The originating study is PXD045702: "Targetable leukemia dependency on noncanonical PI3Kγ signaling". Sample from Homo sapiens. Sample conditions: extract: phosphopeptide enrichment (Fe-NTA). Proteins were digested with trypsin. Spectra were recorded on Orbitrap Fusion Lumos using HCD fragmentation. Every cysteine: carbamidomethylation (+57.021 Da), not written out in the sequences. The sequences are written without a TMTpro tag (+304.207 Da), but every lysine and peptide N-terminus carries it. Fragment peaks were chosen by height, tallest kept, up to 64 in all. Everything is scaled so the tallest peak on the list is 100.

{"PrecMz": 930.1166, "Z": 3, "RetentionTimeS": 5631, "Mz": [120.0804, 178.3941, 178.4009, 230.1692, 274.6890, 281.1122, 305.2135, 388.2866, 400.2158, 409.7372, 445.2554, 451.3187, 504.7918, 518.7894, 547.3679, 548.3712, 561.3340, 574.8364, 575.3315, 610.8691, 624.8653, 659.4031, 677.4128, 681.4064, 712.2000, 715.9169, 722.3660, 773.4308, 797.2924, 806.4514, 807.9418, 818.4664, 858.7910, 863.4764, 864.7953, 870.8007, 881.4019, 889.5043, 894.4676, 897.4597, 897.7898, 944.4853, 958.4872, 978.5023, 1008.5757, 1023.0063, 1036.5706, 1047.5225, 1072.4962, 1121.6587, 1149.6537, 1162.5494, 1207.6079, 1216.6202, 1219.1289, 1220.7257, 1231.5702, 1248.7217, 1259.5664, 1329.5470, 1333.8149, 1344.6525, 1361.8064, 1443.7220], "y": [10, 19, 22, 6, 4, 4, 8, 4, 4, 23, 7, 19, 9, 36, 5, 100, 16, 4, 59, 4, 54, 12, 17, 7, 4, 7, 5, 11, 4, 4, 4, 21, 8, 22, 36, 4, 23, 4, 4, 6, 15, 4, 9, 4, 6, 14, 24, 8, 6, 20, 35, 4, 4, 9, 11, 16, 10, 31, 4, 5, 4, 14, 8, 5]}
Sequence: RLEDAFIVIS[Phospho]DS[Phospho]DGEEPK [0.99]
Chemical formula: C103[13C]14H190N24[15N]4O45P2
Calculated monoisotopic mass: 2787.3266 Da
Precursor error: +0.5 ppm
Explained intensity: 69%
Observed mass: 2787.328 Da
Residues whose order the peaks leave open: R1-D4, S10-S12
Matched peaks: 548.3712 y2, 575.3315 b7²⁺, 624.8653 b8²⁺, 518.7894 b6²⁺, 1149.6537 b7, 1248.7217 b8, 1036.5706 b6, 409.7372 b4²⁺, 863.4764 y5, 818.4664 b4, 1121.6587 a7, 451.3187 y1, 677.4128 y3, 1220.7257 a8, 897.7898 precursor-H3PO4³⁺+i, 659.4031 y3-H2O, 773.4308 b11-H3PO4²⁺, 120.0804 imm F, 1361.8064 b9, 305.2135 intact tag, 1047.5225 y7-H3PO4, 715.9169 b10-H3PO4²⁺, 681.4064 b9²⁺, 445.2554 b5²⁺, 897.4597 precursor-H3PO4³⁺, 1008.5757 a6, 1329.5470 y9-H3PO4, 889.5043 b5, 978.5023 y6, 1162.5494 y8-H3PO4, 806.4514 y4, 274.6890 y2²⁺, 1333.8149 a9